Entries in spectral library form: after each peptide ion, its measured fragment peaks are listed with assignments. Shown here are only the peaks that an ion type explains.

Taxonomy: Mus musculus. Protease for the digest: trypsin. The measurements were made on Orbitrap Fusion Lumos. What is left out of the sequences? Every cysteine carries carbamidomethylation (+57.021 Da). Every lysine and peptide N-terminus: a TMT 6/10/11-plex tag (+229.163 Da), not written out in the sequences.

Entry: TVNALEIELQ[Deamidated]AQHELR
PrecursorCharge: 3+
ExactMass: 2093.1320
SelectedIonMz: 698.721
ions:
  158.093: 13  # y1-17
  175.119: 47  # y1
  215.139: 15  # int(LE-28)
  230.171: 61  # whole tag
  243.134: 17  # int(LE)
  288.203: 27  # y2
  331.219: 15  # b1
  430.287: 11  # b2
  544.329: 35  # b3
  554.305: 18  # y4
  587.373: 21  # a4
  615.367: 99  # b4
  682.364: 12  # y5
  728.451: 41  # b5
  753.401: 26  # y6
  857.493: 100  # b6
  882.442: 28  # y7
  995.526: 36  # y8
  1124.573: 20  # y9
Confidence: confident

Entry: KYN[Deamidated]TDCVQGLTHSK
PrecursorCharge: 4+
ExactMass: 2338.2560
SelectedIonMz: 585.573
ions:
  133.043: 9  # imm. C(cam)
  230.171: 44  # whole tag
  239.115: 10  # int(TH)
  291.682: 10  # y3-18^2
  300.688: 20  # y3^2
  376.277: 48  # y1
  433.263: 47  # b3^2
  463.309: 100  # y2
  483.788: 8  # b4^2
  541.302: 69  # b5^2
  600.367: 34  # y3
  621.316: 76  # b6^2
  670.851: 24  # b7^2
  701.415: 23  # y4
  734.880: 21  # b8^2
  735.381: 23  # b8^2 isotope
  763.390: 30  # b9^2
  871.520: 7  # y6
  1081.592: 7  # b5
Confidence: confident

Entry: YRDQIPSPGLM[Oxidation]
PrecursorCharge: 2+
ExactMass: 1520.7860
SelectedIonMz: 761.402
ions:
  155.082: 55  # int(PG)
  166.054: 60  # y1
  215.140: 16  # y2-64
  230.171: 100  # whole tag
  268.166: 32  # int(PGL)
  279.138: 21  # y2
  369.214: 32  # y4-64
  433.212: 49  # y4
  453.257: 14  # b5^2
  501.783: 13  # b6^2
  536.294: 15  # b7-18^2
  545.299: 27  # b7^2
  622.337: 44  # b9^2
  647.337: 32  # b3-17
  664.363: 35  # b3
  729.403: 15  # precursor-64^2
  764.425: 17  # a4
  775.395: 46  # b4-17
  792.422: 31  # b4
  877.511: 70  # a5
  888.479: 31  # b5-17
  905.505: 26  # b5
  1061.595: 56  # a7
  1071.579: 15  # b7-18
  1089.590: 23  # b7
  1215.669: 12  # a9
  1243.668: 14  # b9
Confidence: confident

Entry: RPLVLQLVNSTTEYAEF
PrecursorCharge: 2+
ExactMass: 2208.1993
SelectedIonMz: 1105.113
ions:
  120.081: 33  # imm. F
  136.076: 100  # imm. Y
  166.086: 26  # y1
  201.087: 23  # int(AE)
  207.113: 25  # int(YA-28)
  230.170: 38  # whole tag
  231.098: 32  # int(TE)
  235.108: 30  # int(YA)
  277.119: 56  # y2-18
  386.272: 60  # b1
  574.890: 75  # b8^2
  579.382: 35  # b3-17
  631.911: 75  # b9^2
  675.428: 29  # b10^2
  675.928: 32  # b10^2 isotope
  678.451: 46  # b4-17
  767.969: 21  # b12-17^2
  791.533: 34  # b5-17
  808.562: 23  # b5
  919.593: 41  # b6-17
  936.618: 67  # b6
  1021.708: 57  # a7
  1022.711: 62  # a7 isotope
  1032.677: 22  # b7-17
  1049.702: 51  # b7
  1120.776: 53  # a8
  1148.771: 26  # b8
  1149.773: 29  # b8 isotope
  1262.815: 28  # b9
Confidence: confident

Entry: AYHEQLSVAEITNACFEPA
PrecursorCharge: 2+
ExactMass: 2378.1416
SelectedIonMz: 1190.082
ions:
  120.081: 36  # imm. F
  133.043: 22  # imm. C(cam)
  187.108: 80  # y2
  230.170: 100  # whole tag
  287.135: 34  # int(TNA)
  301.208: 26  # b1
  464.270: 53  # b2
  573.334: 22  # a3
  601.330: 64  # b3
  614.829: 18  # b9^2
  730.373: 71  # b4
  858.430: 82  # b5
  971.515: 33  # b6
  1040.533: 24  # b7-18
  1058.544: 29  # b7
Confidence: confident

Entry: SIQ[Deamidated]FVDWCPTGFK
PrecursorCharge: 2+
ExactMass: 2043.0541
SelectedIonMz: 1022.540
ions:
  120.081: 7  # imm. F
  133.043: 6  # imm. C(cam)
  159.092: 10  # imm. W
  230.171: 100  # whole tag
  243.134: 4  # int(IQ[Deamidated])
  289.208: 20  # a1
  317.203: 57  # b1
  376.276: 34  # y1
  402.292: 22  # a2
  412.276: 6  # b2-18
  430.287: 25  # b2
  523.345: 11  # y2
  531.335: 15  # a3
  559.330: 69  # b3
  580.367: 20  # y3
  678.404: 13  # a4
  681.414: 7  # y4
  706.398: 35  # b4
  760.456: 3  # y5-18
  777.472: 4  # a5
  778.467: 41  # y5
  805.467: 13  # b5
  902.485: 4  # b6-18
  920.493: 52  # b6
  938.497: 10  # y6
  1078.578: 5  # a7
  1106.573: 4  # b7
  1124.580: 5  # y7
  1125.578: 5  # y7 isotope
  1239.604: 6  # y8
Confidence: confident